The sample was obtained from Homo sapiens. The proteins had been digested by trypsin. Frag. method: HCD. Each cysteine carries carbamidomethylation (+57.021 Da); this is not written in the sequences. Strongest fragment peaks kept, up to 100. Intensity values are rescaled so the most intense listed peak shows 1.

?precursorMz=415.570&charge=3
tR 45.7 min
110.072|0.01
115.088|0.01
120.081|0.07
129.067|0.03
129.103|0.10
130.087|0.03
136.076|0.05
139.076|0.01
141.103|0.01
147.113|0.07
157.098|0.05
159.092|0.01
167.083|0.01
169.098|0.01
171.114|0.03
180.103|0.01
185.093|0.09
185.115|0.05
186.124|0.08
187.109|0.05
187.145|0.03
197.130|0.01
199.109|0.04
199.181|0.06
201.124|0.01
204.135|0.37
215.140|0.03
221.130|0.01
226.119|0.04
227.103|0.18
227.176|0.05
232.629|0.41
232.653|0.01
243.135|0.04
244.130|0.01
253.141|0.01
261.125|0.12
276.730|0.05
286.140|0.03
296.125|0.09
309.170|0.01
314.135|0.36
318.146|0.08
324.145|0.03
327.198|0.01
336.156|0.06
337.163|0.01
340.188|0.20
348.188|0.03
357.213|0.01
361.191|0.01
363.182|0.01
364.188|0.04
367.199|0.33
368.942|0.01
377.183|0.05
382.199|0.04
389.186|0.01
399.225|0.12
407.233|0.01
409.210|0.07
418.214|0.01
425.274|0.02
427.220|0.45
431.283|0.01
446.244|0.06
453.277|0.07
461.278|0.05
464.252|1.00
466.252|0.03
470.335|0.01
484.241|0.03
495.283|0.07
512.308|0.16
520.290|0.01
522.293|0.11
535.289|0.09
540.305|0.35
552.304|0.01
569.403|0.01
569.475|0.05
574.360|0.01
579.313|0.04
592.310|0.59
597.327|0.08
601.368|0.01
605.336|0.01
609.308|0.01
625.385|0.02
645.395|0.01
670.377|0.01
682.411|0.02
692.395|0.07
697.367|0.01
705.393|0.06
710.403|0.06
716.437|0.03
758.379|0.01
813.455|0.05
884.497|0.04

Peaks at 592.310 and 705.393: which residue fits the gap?
The step is 113.083; leucine or isoleucine (L/I) has residue mass 113.084 and matches it.

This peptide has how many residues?
Number of residues: 12.

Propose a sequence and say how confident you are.
SPELLLGAPYGK
Match confidence: 0.99
Next best: n/a

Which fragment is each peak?
147.113: y1, 204.135: y2, 367.199: y3, 464.252: y4, 232.629: y4++, 535.289: y5, 592.310: y6, 705.393: y7, 185.093: b2, 314.135: b3, 427.220: b4, 540.305: b5, 710.403: b7, 129.103: y1-H2O, 130.087: y1-NH3, 186.124: y2-H2O, 187.109: y2-NH3, 446.244: y4-H2O, 167.083: b2-H2O, 296.125: b3-H2O, 409.210: b4-H2O, 522.293: b5-H2O, 692.395: b7-H2O, 157.098: a2, 286.140: a3, 399.225: a4, 512.308: a5, 682.411: a7, 129.067: GA internal, 141.103: AP-CO internal, 169.098: AP internal, 171.114: LG internal, 199.109: PE-CO internal, 199.181: LL-CO internal, 215.140: EL-CO internal, 226.119: GAP internal, 227.103: PE internal, 227.176: LL internal, 243.135: EL internal, 261.125: PY internal, 318.146: PYG internal, 340.188: PEL internal, 389.186: GAPY internal, 136.076: imm(Y)

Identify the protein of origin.
Cyclin-dependent kinase-like 5 (CDKL5, O76039), residues 179 to 190.

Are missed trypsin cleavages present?
None.

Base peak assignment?
The ion y4 gives the peak at m/z 464.252; it corresponds to the last 4 residues (PYGK), charge 1+.

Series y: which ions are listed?
y1, y2, y3, y4, y5, y6 and y7.